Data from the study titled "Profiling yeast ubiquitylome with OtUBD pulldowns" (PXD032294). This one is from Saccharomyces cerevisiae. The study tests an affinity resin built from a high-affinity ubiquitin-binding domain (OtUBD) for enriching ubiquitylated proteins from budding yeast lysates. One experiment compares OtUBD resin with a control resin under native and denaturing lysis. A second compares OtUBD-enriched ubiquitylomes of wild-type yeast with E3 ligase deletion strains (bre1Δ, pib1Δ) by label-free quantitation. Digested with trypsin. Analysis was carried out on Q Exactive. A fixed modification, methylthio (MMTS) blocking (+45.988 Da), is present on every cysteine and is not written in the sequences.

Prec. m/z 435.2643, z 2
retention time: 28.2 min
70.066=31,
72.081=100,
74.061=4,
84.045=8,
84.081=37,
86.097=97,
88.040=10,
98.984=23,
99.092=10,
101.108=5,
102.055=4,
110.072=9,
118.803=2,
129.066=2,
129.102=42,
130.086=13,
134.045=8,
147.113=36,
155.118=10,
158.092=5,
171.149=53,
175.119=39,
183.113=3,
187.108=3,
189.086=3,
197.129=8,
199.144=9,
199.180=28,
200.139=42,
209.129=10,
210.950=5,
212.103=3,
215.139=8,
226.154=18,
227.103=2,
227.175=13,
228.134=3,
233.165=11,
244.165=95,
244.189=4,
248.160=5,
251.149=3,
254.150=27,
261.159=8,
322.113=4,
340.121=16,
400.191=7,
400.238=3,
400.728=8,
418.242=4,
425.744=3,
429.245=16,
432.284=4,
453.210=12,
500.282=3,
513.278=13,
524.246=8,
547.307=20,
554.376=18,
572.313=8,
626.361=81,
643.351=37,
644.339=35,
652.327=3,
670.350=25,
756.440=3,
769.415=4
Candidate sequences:
1) ILAGRDPK | firm, 99%
Molecular formula: C38H68N12O11
Monoisotopic mass: 868.5131 Da
Precursor error: +1.1 ppm
Intensity explained: 47%
Cleavages seen: 5 of 7
Observed mass: 868.514 Da
Peak identities:
ion	m/z
P immonium	70.066
K-NH3 immonium	84.081
L/I immonium	86.097
D immonium	88.040
K immonium	101.108
y1-H2O	129.102
y1-NH3	130.086
y1	147.113
a2	199.180
y2-H2O	226.154
b2	227.175
y2	244.165
int. AGRD	400.191
y5	572.313
b6	626.361
y6	643.351
y7	756.440